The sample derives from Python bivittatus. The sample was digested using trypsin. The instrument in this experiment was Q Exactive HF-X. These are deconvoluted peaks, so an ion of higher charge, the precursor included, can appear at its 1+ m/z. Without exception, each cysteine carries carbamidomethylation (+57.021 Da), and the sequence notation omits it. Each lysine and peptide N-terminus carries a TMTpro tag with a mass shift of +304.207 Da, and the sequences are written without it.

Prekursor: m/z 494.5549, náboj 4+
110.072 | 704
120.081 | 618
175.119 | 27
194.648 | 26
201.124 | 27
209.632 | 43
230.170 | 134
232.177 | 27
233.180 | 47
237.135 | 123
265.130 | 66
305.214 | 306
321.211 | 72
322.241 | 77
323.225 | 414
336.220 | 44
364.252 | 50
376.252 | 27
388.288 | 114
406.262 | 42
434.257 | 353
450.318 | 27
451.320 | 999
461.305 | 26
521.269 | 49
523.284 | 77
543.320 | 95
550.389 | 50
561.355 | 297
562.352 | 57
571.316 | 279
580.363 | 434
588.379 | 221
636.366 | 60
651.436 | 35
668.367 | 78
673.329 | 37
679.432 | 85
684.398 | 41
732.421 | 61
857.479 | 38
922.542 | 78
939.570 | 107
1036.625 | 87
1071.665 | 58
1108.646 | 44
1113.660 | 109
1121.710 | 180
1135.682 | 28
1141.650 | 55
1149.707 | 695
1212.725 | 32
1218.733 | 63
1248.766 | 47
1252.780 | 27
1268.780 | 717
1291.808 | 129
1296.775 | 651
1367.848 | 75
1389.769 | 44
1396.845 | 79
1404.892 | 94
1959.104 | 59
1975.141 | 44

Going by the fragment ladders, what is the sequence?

The precursor appears at m/z 494.5549 with charge 4+; its neutral mass is 1974.190 Da.

For the y series, read from the C-terminus and start from water plus a proton (19.018):
y1 451.320: +432.302 = K(+304.21)
y2 580.363: +129.043 = E
y3 679.432: +99.069 = V
y ion 1291.808: +612.376 = an unassigned stretch
y ion 1404.892: +113.084 = L/I
How far from the last y ion to MH+? 570.31 = perhaps E + H, after taking off the terminal +304.21 (order unknown)

For the b series, read from the N-terminus and start from a proton (1.007):
b1 434.257: +433.250 = E with the terminal +304.21
b2 571.316: +137.059 = H
b3 684.398: +113.082 = L/I
b5 939.570: +255.172 = perhaps R + V (order unknown)
b6 1036.625: +97.055 = P
b7 1149.707: +113.082 = L/I
b8 1296.775: +147.068 = F
Delta (MH+ - H2O - last b): 660.41 = an unassigned stretch

What the steps support is EHL[255.172 Da]PLFVEK; they leave the rest open. Read L as L or I.

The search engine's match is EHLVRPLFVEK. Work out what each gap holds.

The gap of 255.172 is VR, calculated 255.170.
The peptide's calculated mass is 1974.191 Da.

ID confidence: 0.99
Peak annotations: imm. H 110.072 | imm. F 120.081 | intact tag 305.214 | a1 406.262 | b1 434.257 | y1 451.320 | a2 543.320 | y2-H2O 562.352 | b2 571.316 | y2 580.363 | y3 679.432 | b3 684.398 | b5-NH3 922.542 | b5 939.570 | b6 1036.625 | a7 1121.710 | b7 1149.707 | a8 1268.780 | y8 1291.808 | b8 1296.775 | y9 1404.892